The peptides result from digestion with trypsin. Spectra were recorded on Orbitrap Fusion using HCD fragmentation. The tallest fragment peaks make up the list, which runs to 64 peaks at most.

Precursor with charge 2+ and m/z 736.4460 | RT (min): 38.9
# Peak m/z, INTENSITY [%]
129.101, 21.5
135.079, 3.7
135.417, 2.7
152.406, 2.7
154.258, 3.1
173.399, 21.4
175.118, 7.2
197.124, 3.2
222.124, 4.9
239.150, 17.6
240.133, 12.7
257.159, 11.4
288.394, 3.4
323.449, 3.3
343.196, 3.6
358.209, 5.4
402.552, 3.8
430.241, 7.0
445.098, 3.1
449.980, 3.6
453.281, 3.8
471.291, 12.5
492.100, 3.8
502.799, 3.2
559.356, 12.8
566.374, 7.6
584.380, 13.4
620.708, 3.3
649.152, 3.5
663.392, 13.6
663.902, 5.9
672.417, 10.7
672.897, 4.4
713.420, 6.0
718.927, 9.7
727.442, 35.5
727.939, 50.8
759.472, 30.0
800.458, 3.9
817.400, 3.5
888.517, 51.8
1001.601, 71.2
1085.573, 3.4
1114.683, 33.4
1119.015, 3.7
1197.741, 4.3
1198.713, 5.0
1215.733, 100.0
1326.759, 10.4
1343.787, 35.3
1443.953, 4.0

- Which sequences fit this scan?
  1. KQTIIESLTAIVR - 0.99

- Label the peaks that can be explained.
  175.118 (y1); 239.150 (b2-18); 240.133 (b2-17); 257.159 (b2); 343.196 (int. QTI); 358.209 (b3); 453.281 (b4-18); 471.291 (b4); 559.356 (y5); 566.374 (b5-18); 584.380 (b5); 663.392 (y12-18^2+); 713.420 (b6); 727.442 (p-18^2+); 727.939 (p-17^2+); 759.472 (y7); 800.458 (b7); 888.517 (y8); 1001.601 (y9); 1114.683 (y10); 1198.713 (b11); 1215.733 (y11); 1326.759 (y12-17); 1343.787 (y12)

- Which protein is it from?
  Delta-aminolevulinic acid dehydratase (hemB, A0A0D8FWJ4), residues 294 to 306.

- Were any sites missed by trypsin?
  Yes; the enzyme missed 1, after K1.